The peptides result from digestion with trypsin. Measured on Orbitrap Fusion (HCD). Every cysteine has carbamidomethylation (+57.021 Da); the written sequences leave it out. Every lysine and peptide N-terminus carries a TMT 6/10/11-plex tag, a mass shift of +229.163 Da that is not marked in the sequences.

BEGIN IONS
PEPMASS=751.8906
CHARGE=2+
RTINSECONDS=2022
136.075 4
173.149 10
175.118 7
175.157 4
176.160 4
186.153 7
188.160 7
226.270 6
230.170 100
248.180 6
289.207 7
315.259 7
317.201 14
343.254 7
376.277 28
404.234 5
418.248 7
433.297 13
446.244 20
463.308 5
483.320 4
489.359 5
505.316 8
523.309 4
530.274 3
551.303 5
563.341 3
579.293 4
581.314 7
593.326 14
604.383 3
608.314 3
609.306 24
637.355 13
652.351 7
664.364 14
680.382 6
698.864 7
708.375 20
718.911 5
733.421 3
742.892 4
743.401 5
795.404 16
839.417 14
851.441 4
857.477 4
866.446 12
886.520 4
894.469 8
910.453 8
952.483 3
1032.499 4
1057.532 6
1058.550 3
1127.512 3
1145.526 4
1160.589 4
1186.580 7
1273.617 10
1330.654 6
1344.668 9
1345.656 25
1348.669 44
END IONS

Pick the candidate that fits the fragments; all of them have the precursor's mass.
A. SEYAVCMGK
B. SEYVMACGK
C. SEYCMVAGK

Answer B: SEYVMACGK. Count of matched b and y ions: 9 for A, 15 for B and 9 for C.

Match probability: 99%
Fragment assignments:
m/z 376.277: y(1)
m/z 433.297: y(2)
m/z 593.326: y(3)
m/z 664.364: y(4)
m/z 795.404: y(5)
m/z 894.469: y(6)
m/z 1057.532: y(7)
m/z 1186.580: y(8)
m/z 317.201: b(1)
m/z 446.244: b(2)
m/z 609.306: b(3)
m/z 708.375: b(4)
m/z 839.417: b(5)
m/z 910.453: b(6)
m/z 1127.512: b(8)
m/z 289.207: a(1)
m/z 418.248: a(2)
m/z 581.314: a(3)
m/z 680.382: a(4)
m/z 742.892: p-H2O²⁺
m/z 136.075: imm. Y
m/z 230.170: whole tag